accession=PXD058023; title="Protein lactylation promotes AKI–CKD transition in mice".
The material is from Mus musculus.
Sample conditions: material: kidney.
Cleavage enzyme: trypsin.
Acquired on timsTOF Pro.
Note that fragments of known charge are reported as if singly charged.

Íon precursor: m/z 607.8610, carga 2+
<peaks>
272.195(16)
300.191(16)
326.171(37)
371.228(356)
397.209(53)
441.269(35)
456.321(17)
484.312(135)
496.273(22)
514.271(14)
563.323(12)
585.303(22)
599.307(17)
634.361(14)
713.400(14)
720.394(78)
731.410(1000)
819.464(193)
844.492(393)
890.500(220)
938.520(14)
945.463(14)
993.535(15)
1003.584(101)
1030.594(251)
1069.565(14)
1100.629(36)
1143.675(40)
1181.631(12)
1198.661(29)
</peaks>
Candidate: ALK(cm)IPAMTIAK 0.75
Neutral mass: 1213.707 Da
Ion assignments: 731.410 y7 | 844.492 y8 | 371.228 b3 | 1030.594 y9 | 484.312 b4 | 1143.675 y10 | 585.303 internal PAMTIA | 272.195 internal LK(cm)-CO | 300.191 internal LK(cm) | 634.361 y6 | 514.271 internal PAMTI | 713.400 y7-H2O | 563.323 y5